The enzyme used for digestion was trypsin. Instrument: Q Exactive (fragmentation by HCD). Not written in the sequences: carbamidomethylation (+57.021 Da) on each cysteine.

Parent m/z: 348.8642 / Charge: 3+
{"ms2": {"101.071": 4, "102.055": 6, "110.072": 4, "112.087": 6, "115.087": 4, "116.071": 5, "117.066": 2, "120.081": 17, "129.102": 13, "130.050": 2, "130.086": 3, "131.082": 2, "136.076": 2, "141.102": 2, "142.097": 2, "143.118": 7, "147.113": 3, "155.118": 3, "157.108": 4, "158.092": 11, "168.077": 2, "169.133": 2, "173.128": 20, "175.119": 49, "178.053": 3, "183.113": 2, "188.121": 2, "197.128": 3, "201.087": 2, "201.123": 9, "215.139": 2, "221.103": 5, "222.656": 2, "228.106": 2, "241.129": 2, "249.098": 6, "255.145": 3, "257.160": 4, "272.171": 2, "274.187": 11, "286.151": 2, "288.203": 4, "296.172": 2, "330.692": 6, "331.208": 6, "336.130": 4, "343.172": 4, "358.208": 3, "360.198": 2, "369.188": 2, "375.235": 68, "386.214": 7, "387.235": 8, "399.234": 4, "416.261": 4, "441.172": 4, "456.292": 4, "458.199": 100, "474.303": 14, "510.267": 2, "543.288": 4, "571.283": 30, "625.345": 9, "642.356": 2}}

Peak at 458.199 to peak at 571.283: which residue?
The spacing comes out at 113.084. That corresponds to leucine or isoleucine (L/I), residue mass 113.084.

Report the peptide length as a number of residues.
9 residues in total.

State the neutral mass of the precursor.
(m/z − 1.00728) × 3 = 1043.571 Da.

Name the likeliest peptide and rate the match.
REGDLVTVR (almost certain, 99%)

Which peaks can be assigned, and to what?
| m/z | ion |
|---|---|
| 102.055 | imm E |
| 112.087 | imm R-NH3 |
| 157.108 | y1-H2O |
| 158.092 | y1-NH3 |
| 173.128 | VT-CO internal |
| 175.119 | y1 |
| 183.113 | VT-H2O internal |
| 188.121 | y3^2 |
| 201.123 | VT internal |
| 257.160 | y2-NH3 |
| 274.187 | y2 |
| 286.151 | b2 |
| 343.172 | b3 |
| 358.208 | y3-NH3 |
| 375.235 | y3 |
| 441.172 | b4-NH3 |
| 456.292 | y4-H2O |
| 458.199 | b4 |
| 474.303 | y4 |
| 543.288 | a5 |
| 571.283 | b5 |

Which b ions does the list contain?
b2, b3, b4 and b5.

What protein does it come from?
VWFD domain-containing protein (A0A1I8GGF5), residues 3475 to 3483 (not unique: other genes encoding it, 1).